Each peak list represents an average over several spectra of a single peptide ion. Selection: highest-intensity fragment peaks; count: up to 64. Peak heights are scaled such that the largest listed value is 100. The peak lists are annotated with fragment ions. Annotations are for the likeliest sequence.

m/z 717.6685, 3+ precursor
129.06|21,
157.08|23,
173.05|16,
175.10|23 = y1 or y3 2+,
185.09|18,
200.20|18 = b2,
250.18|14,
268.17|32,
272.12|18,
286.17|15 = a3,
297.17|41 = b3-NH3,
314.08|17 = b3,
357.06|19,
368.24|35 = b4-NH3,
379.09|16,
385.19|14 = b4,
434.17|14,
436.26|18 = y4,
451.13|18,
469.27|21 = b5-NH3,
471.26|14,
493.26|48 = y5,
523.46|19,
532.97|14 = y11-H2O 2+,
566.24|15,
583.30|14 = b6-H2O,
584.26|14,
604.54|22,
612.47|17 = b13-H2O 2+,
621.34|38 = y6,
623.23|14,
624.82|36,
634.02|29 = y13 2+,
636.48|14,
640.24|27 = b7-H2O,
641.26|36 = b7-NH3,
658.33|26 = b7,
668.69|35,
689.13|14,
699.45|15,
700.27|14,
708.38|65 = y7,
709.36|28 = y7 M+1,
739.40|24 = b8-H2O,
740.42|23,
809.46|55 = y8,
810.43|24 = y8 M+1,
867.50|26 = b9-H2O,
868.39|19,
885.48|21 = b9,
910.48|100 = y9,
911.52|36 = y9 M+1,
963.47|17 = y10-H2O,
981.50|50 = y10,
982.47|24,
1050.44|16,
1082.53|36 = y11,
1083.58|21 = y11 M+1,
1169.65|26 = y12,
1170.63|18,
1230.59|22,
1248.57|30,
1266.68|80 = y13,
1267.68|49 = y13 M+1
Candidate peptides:
  QANATN[Deamidated]GVQPSTATTSQGSSSR	firm
Chemical formula: C83H139N29O38
Theoretical neutral mass: 2149.9836 Da
Matched intensity: 65%
Residues the ladder does not order: Q1-A2, T5-G7, V8-Q9, S19-R22

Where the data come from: The sample was prepared from Zea mays. The spectra were recorded with HCD fragmentation. The fragment scans are low resolution (about ±0.5 m/z).